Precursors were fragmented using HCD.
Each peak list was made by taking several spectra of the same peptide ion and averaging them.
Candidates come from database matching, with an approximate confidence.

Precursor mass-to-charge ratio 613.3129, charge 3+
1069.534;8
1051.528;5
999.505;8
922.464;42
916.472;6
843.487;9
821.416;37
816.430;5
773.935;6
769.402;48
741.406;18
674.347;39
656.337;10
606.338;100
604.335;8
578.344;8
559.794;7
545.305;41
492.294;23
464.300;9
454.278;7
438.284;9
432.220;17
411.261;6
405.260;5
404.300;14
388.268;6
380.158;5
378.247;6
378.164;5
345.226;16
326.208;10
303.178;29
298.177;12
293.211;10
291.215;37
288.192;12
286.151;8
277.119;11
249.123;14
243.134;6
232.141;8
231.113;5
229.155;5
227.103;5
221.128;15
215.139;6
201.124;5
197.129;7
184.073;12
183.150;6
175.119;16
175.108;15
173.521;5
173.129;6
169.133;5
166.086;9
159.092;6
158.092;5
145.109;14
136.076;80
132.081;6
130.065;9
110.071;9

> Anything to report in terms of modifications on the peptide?
Yes. What should be reported: an iTRAQ 4-plex tag on the N-terminus.

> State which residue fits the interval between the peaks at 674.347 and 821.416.
Observed 147.069, residue mass 147.068, matched to phenylalanine (F).

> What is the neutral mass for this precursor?
It is 1836.917 Da, since (m/z − 1.00728) × 3 gives that value.

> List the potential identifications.
[+144.1021]-SLFNYFTFEIEQR - 99%

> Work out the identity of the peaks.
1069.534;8 [y8]
1051.528;5 [y8-H2O]
999.505;8 [b7-H2O]
922.464;42 [y7]
916.472;6 [b6]
843.487;9 [?]
821.416;37 [y6]
816.430;5 [?]
773.935;6 [?]
769.402;48 [b5]
741.406;18 [a5]
674.347;39 [y5]
656.337;10 [y5-H2O]
606.338;100 [b4]
604.335;8 [?]
578.344;8 [a4]
559.794;7 [?]
545.305;41 [y4]
492.294;23 [b3]
464.300;9 [a3]
454.278;7 [?]
438.284;9 [?]
432.220;17 [y3]
411.261;6 [?]
405.260;5 [?]
404.300;14 [?]
388.268;6 [?]
380.158;5 [?]
378.247;6 [?]
378.164;5 [int(TFE)]
345.226;16 [b2]
326.208;10 [?]
303.178;29 [y2]
298.177;12 [?]
293.211;10 [?]
291.215;37 [?]
288.192;12 [?]
286.151;8 [y2-NH3]
277.119;11 [int(FE)]
249.123;14 [int(FT)]
243.134;6 [int(EI)]
232.141;8 [b1]
231.113;5 [int(FT-H2O)]
229.155;5 [?]
227.103;5 [?]
221.128;15 [int(FT-CO)]
215.139;6 [int(EI-CO)]
201.124;5 [?]
197.129;7 [?]
184.073;12 [?]
183.150;6 [?]
175.119;16 [y1]
175.108;15 [?]
173.521;5 [?]
173.129;6 [?]
169.133;5 [?]
166.086;9 [?]
159.092;6 [?]
158.092;5 [y1-NH3]
145.109;14 [cleaved tag]
136.076;80 [immonium Y]
132.081;6 [?]
130.065;9 [?]
110.071;9 [?]

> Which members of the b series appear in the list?
b1, b2, b3, b4, b5 and b6.

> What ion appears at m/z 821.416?
The signal at m/z 821.416 corresponds to y6, namely the last 6 residues (FEIEQR), charge 1+.